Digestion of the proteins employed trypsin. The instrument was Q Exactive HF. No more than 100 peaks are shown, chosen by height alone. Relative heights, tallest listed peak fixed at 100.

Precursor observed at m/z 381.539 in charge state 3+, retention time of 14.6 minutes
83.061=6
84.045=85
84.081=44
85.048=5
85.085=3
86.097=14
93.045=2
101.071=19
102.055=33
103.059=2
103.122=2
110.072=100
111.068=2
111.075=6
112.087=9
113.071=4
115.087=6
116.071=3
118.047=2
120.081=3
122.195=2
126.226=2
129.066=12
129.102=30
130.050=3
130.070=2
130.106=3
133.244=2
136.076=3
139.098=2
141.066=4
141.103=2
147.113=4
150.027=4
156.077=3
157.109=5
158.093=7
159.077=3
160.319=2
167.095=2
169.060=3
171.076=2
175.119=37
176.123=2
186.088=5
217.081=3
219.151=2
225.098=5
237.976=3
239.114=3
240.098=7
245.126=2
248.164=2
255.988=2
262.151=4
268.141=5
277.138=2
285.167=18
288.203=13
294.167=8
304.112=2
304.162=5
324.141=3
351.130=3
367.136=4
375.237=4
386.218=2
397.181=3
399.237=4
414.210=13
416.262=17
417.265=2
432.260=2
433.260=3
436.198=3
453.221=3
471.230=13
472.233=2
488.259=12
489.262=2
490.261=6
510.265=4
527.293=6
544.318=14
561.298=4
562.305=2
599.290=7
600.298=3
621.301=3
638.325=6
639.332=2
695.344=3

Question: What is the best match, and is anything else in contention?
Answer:
* RQEGQQQLR: very high

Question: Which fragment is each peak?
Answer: 84.045 is imm E-H2O, 85.048 is imm E-H2O 13C, 86.097 is imm L/I, 101.071 is imm Q, 102.055 is imm E, 103.059 is imm E 13C, 112.087 is imm R-NH3, 157.109 is y1-H2O+, 158.093 is y1-NH3+, 175.119 is y1+, 176.123 is y1+ 13C, 268.141 is b2-NH3+, 285.167 is b2+, 288.203 is y2+, 386.218 is a3+, 397.181 is b3-NH3+, 399.237 is y3-NH3+, 414.210 is b3+, 416.262 is y3+, 417.265 is y3+ 13C, 453.221 is b4-H2O+, 471.230 is b4+, 472.233 is b4+ 13C, 527.293 is y4-NH3+, 544.318 is y4+, 599.290 is b5+, 600.298 is b5+ 13C

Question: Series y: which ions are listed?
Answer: y1, y2, y3 and y4.